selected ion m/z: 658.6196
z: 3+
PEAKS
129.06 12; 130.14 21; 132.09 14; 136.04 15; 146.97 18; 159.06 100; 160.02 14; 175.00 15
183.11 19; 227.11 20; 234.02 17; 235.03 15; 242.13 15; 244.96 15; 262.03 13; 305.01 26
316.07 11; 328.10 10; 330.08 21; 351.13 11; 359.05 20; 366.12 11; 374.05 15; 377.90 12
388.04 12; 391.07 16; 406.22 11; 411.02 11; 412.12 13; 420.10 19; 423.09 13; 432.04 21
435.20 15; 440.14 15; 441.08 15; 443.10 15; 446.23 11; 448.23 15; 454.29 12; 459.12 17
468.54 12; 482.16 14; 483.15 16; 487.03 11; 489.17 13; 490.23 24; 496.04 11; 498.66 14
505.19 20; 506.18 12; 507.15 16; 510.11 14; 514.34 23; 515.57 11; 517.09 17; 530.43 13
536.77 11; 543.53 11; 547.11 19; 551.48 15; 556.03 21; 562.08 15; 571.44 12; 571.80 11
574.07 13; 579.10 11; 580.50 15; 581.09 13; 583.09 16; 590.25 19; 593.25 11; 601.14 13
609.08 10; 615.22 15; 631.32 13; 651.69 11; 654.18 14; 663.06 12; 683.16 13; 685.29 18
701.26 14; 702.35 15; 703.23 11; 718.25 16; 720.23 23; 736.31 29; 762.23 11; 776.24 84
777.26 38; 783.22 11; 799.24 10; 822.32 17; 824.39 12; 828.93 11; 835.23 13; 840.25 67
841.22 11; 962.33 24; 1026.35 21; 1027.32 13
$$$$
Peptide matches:
* NFDELTDLWGEM(ox)SDSAK [0.99]
Modified residues: oxidation on M12; Monoisotopic mass: 1972.8360 Da; Precursor mass error: +0.5 ppm; Bond coverage: 11 of 16; From protein: VWFA domain-containing protein (Tery_3508, Q10YS6); Location: 165-181; Protein's organism: Trichodesmium erythraeum; Order taken from the database: N1-F2, E4-T6, D7-L8, S15-A16
Annotated peaks: 129.06 -> y1-H2O; 146.97 -> y1; 159.06 -> W immonium; 234.02 -> a2; 262.03 -> b2; 305.01 -> y3; 359.05 -> b3-H2O; 420.10 -> y4; 489.17 -> y5-H2O or b4-NH3; 507.15 -> y5; 601.14 -> b5-H2O; 654.18 -> y6; 720.23 -> b6; 783.22 -> y7; 799.24 -> y14 2+; 835.23 -> b7 or b14 2+; 840.25 -> y8; 841.22 -> y8 iso1; 1026.35 -> y9; 1027.32 -> y9 iso1

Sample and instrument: This sample is of Trichodesmium erythraeum IMS101 origin. The sample: strain: IMS101. Digestion protease: trypsin. Data acquired on Orbitrap Fusion. The fragment scans are low resolution (about ±0.5 m/z).